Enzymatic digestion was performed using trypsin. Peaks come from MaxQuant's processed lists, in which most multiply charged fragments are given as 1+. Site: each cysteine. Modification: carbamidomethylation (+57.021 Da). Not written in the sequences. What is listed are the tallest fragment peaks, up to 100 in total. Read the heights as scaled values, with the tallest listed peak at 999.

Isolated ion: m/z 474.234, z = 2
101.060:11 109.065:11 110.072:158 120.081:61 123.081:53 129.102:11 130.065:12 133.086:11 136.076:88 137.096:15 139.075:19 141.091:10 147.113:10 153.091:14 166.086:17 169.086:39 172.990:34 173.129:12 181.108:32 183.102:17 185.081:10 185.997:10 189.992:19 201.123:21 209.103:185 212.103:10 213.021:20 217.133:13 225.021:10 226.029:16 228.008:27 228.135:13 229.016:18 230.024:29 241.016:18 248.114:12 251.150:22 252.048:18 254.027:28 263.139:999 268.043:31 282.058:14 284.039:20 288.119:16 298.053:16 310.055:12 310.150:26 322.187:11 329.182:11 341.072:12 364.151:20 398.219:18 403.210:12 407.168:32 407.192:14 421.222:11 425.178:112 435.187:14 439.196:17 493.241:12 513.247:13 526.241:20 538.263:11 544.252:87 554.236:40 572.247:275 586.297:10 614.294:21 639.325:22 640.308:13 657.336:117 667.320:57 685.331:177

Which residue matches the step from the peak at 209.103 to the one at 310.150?
A difference of 101.047 is observed; it matches threonine (T), residue mass 101.048.

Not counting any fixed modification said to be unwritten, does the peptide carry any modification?
Modifications to report: none.

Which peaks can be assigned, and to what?
166.086 y1+, 263.139 y2+, 209.103 b2+, 310.150 b3+, 425.178 b4+, 572.247 b5+, 685.331 b6+, 407.168 b4-H2O+, 554.236 b5-H2O+, 667.320 b6-H2O+, 181.108 a2+, 544.252 a5+, 657.336 a6+, 288.119 ATD internal, 364.151 TDF internal, 435.187 ATDF internal, 110.072 Imm-H, 120.081 Imm-F

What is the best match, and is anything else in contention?
HATDFLPF (near certain, 99%)

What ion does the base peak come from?
m/z 263.139 corresponds to y2+, i.e. the last 2 residues (PF), charge 1+.

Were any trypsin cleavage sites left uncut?
Count: 0.

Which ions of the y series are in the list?
y1 and y2.